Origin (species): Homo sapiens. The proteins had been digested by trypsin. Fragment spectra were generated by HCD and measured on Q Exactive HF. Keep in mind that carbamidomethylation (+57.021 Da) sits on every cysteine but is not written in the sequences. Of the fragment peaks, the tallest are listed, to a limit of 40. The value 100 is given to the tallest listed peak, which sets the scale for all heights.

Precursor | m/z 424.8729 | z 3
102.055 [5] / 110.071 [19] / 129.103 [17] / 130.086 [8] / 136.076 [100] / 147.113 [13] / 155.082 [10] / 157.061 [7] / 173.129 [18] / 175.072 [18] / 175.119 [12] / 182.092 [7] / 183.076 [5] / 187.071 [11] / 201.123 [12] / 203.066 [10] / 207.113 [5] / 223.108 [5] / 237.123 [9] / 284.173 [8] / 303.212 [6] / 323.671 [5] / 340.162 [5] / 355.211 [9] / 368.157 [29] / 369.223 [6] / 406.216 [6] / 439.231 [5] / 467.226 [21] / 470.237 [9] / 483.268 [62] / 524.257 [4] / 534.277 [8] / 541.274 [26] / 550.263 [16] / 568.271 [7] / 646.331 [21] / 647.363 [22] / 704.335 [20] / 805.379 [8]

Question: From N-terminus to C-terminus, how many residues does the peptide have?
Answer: 12 residues long.

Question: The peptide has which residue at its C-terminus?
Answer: Lysine, written K.

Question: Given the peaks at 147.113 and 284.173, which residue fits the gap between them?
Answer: The gap is 137.060, which matches histidine (H), residue mass 137.059.

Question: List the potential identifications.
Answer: [Gln->pyro-Glu]-QAGEVTYADAHK
How sure: 0.90

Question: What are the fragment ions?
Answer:
- 147.113: y1
- 284.173: y2
- 355.211: y3
- 470.237: y4
- 541.274: y5
- 704.335: y6
- 805.379: y7
- 183.076: b2
- 129.103: y1-H2O
- 130.086: y1-NH3
- 155.082: a2
- 173.129: int(VT-CO)
- 187.071: int(GE)
- 201.123: int(VT)
- 102.055: E immonium
- 110.071: H immonium
- 136.076: Y immonium

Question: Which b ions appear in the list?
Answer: b2.

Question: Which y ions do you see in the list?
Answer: y1, y2, y3, y4, y5, y6 and y7.

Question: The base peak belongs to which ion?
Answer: m/z 136.076 is labelled Y immonium, which refers to the immonium ion of tyrosine.